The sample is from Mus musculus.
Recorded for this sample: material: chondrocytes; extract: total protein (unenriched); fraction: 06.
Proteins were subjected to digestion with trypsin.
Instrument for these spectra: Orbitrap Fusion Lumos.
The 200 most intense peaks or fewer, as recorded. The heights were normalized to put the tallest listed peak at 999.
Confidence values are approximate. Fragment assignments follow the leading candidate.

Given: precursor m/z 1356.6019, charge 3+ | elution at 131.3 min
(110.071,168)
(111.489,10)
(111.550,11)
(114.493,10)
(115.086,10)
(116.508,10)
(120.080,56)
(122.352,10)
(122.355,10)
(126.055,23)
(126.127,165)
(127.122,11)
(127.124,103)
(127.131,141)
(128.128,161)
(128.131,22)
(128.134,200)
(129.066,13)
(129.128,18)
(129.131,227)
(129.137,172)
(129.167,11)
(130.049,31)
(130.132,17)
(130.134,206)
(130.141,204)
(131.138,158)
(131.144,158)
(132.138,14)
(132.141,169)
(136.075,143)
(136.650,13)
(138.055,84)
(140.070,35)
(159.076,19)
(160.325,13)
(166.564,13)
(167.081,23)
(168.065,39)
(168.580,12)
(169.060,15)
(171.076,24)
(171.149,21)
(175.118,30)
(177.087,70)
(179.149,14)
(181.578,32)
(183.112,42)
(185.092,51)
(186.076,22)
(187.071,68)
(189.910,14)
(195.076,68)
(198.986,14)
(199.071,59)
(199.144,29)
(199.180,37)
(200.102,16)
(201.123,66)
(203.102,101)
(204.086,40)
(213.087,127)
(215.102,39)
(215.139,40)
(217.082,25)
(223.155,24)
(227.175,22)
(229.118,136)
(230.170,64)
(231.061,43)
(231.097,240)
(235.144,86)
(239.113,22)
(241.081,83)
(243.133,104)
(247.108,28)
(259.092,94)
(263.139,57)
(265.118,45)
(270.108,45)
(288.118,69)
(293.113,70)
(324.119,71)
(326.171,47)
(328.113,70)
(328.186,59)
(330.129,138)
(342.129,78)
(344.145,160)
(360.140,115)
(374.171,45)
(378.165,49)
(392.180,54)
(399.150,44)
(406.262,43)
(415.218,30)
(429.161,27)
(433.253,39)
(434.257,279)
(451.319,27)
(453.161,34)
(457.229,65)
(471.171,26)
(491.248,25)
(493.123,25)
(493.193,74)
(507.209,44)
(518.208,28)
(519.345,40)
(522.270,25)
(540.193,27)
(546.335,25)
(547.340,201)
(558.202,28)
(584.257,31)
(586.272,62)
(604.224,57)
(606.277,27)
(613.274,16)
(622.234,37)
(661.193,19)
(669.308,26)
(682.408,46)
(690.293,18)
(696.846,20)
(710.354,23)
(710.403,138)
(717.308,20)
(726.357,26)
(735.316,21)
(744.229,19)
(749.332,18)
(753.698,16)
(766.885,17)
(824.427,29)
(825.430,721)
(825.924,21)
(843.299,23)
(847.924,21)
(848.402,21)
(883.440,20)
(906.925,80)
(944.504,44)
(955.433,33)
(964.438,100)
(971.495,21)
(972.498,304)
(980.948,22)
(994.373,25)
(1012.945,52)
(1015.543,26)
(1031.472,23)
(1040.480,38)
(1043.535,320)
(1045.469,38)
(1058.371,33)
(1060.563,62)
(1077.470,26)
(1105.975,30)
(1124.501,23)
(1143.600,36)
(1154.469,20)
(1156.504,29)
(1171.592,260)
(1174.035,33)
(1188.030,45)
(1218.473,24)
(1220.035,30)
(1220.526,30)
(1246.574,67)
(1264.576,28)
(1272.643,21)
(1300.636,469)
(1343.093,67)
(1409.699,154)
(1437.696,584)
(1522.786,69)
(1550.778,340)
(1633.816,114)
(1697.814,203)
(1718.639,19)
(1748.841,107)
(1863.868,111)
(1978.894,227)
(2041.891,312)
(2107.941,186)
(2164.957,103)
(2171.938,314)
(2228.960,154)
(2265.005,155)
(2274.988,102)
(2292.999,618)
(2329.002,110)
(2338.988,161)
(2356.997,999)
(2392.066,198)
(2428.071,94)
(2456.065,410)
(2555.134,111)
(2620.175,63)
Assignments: 177.087: y2 +SA, 434.257: b1 +(tmtpro)-E, 547.340: b2 +L, 710.403: b3 +Y, 825.430: b4 +D, 972.498: b5 +F, 1043.535: b6 +A, 1171.592: b7 +Q, 1300.636: b8 +E, 1437.696: b9 +H, 1550.778: b10 +L, 1697.814: b11 +M(ox), 906.925: b12^2 +D, 964.438: b13^2 +D, 2171.938: b15 +DE, 2228.960: b16 +G, 1343.093: b20^2, 159.076: y2-H2O, 288.118: y3-H2O, 518.208: y5-H2O, 766.885: b10-H2O^2, 1633.816: b11-CH4SO, 1748.841: b12-CH4SO, 1863.868: b13-CH4SO, 955.433: b13-H2O^2, 1978.894: b14-CH4SO, 1012.945: b14-H2O^2, 2107.941: b15-CH4SO, 1077.470: b15-H2O^2, 2164.957: b16-CH4SO, 1105.975: b16-H2O^2, 1220.035: b18-H2O^2, 406.262: a1, 519.345: a2, 682.408: a3, 944.504: a5, 1015.543: a6, 1143.600: a7, 1272.643: a8, 1409.699: a9, 1522.786: a10, 328.186: int(EVV), 330.129: int(VDD), 342.129: int(ETE-H2O), 344.145: int(DDL), 360.140: int(ETE), 378.165: int(YVD), 392.180: int(LYD), 457.229: int(EVVE), 491.248: int(VVEY), 493.123: int(M(ox)DDD), 493.193: int(YVDD), 507.209: int(EYVD), 110.071: immonium H, 120.080: immonium F, 136.075: immonium Y, 126.127: reporter ion, 127.122: reporter ion, 127.124: reporter ion, 127.131: reporter ion, 128.128: reporter ion, 128.131: reporter ion, 128.134: reporter ion, 129.128: reporter ion, 129.131: reporter ion, 129.137: reporter ion, 130.132: reporter ion, 130.134: reporter ion, 130.141: reporter ion, 131.138: reporter ion, 131.144: reporter ion, 132.138: reporter ion, 132.141: reporter ion, 1220.526: b18-H2O^2 iso1
Proposed peptide: (tmtpro)-ELYDFAQEHLM(ox)DDDEGEVVEYVDDLLETEESA, 99%
Chemical formula: C169[13C]7H260N36[15N]2O70S | Theoretical neutral mass: 4066.7850 Da | Explained intensity: 56% | Bonds covered: 17 of 31 | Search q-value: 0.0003 | Precursor neutral mass: 4066.784 Da | Residues whose order the peaks leave open: D14-E15, E17-E20, Y21-E30, S31-A32